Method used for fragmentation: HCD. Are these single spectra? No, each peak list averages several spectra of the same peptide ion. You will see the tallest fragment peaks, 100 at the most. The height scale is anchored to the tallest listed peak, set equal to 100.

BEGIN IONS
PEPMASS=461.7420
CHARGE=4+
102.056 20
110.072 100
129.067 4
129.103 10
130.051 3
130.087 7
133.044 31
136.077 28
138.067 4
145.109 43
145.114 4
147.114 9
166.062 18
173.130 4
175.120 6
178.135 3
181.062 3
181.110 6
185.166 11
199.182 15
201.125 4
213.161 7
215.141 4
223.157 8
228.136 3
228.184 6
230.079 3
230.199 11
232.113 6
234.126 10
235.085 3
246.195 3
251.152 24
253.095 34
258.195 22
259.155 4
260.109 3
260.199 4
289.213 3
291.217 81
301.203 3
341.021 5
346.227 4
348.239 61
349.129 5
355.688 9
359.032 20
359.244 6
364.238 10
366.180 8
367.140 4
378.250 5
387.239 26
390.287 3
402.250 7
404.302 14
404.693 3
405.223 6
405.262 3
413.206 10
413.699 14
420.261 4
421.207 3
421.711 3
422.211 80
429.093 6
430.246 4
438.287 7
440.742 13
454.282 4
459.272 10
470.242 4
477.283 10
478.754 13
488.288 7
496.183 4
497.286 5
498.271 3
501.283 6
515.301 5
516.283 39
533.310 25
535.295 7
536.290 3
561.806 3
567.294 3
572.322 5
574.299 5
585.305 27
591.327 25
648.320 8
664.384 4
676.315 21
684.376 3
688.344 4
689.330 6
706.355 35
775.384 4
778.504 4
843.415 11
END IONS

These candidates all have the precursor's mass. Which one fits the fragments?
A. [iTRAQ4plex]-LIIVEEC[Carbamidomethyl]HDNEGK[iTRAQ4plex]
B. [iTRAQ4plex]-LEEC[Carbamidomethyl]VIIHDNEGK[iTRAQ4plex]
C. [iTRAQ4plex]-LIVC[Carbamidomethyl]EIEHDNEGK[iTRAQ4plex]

Option B. Per candidate, the matched b and y ions number 8 for A, 14 for B and 8 for C.

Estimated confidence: 99%
Fragment assignments: 291.22 [y1], 348.24 [y2], 477.28 [y3], 591.33 [y4], 706.36 [y5], 843.42 [y6], 422.21 [y6++], 478.75 [y7++], 535.30 [y8++], 258.20 [b1], 387.24 [b2], 516.28 [b3], 676.32 [b4], 775.38 [b5], 459.27 [y3-H2O], 574.30 [y4-NH3], 688.34 [y5-H2O], 689.33 [y5-NH3], 413.21 [y6-H2O++], 413.70 [y6-NH3++], 470.24 [y7-NH3++], 498.27 [b3-H2O], 230.20 [a1], 359.24 [a2], 488.29 [a3], 648.32 [a4], 185.17 [int(VI-CO)], 213.16 [int(VI)], 223.16 [int(IH-CO)], 230.08 [int(DN)], 232.11 [int(C[Carbamidomethyl]V-CO)], 251.15 [int(IH)], 253.10 [int(HD)], 260.11 [int(C[Carbamidomethyl]V)], 364.24 [int(IIH)], 366.18 [int(IHD)], 367.14 [int(HDN)], 496.18 [int(HDNE)], 102.06 [imm. E], 110.07 [imm. H], 133.04 [imm. C(cam)], 145.11 [whole tag]